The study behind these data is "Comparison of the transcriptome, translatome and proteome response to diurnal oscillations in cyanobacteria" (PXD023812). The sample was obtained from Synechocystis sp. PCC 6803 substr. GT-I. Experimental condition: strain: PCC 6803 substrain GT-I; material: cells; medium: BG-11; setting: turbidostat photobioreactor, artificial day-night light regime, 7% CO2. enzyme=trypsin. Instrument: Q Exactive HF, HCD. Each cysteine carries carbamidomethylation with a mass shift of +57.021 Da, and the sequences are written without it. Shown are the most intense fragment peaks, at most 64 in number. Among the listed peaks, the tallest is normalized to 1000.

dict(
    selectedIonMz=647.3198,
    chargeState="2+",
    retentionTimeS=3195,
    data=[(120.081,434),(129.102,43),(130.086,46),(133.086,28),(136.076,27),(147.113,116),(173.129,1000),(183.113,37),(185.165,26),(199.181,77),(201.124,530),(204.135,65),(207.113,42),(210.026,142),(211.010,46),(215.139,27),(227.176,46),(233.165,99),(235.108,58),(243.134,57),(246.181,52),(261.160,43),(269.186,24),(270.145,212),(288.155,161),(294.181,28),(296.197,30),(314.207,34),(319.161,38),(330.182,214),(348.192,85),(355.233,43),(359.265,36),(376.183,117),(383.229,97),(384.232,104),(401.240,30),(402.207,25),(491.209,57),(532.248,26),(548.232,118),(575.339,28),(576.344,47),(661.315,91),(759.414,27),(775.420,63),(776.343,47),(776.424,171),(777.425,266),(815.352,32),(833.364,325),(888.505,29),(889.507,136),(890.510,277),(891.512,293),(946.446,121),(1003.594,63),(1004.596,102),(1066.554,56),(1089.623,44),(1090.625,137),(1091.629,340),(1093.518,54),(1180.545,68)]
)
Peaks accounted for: 173.129 = a2, 201.124 = b2, 120.081 = F immonium, 833.364 = y9, 330.182 = b3-H2O, 946.446 = y10, 548.232 = y6, 376.183 = y4, 147.113 = y1, 233.165 = internal FL-CO, 661.315 = y7, 348.192 = b3, 1180.545 = y12, 204.135 = y2, 235.108 = internal SF, 491.209 = y5, 1093.518 = y11, 776.343 = y8, 130.086 = y1-NH3, 261.160 = internal FL, 129.102 = y1-H2O, 207.113 = internal SF-CO, 319.161 = y3, 183.113 = b2-H2O, 815.352 = y9-H2O
Peptide: ISFLGDLGN(deam)GN(deam)GK (almost certain, 99%)
Calculated mass: 1292.6248 Da; Backbone bonds with an ion: 12 of 12; Measured neutral mass: 1292.625 Da